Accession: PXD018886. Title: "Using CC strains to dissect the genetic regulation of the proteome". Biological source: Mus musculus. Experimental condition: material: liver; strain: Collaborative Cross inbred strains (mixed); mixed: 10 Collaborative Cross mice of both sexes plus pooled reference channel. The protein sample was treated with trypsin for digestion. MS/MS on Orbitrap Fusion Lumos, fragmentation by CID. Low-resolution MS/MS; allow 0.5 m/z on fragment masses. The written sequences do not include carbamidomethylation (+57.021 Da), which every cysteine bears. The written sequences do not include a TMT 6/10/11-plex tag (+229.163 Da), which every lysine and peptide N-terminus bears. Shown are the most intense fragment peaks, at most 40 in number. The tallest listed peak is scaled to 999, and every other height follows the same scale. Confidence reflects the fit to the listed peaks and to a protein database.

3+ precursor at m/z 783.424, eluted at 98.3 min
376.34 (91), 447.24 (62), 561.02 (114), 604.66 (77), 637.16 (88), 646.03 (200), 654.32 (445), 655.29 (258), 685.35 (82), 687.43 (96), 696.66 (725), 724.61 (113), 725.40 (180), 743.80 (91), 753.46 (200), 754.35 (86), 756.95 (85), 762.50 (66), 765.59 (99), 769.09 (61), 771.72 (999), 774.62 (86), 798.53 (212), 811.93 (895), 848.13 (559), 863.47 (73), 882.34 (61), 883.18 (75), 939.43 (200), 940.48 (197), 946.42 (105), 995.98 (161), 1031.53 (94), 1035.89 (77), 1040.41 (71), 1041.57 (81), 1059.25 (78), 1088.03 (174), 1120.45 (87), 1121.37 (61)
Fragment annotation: 654.32 (y6), 753.46 (y7), 882.34 (y8), 939.43 (y9), 1040.41 (y10), 1120.45 (b8), 798.53 (b13 2+), 848.13 (b14 2+), 946.42 (b16 2+), 1031.53 (b18 2+), 1088.03 (b19 2+), 696.66 (b11-H2O 2+), 995.98 (y19 2+ or b17 2+), 754.35 (y7 isotope), 1121.37 (b8 isotope)
Rank 1: ELSDFGLESTTGEVPVVAIR
Conf.: 0.90
Mods: only the fixed ones; Elemental formula: C101[13C]4H171N24[15N]O35; Explained intensity: 43%; Backbone bonds with an ion: 9 of 19; Taxon: Mus musculus; Precursor neutral mass: 2347.250 Da; Peptide ends: one end was not made by the enzyme; Order not fixed by the main ion series: E1-E8, S9-T10, P15-V16, V17-A18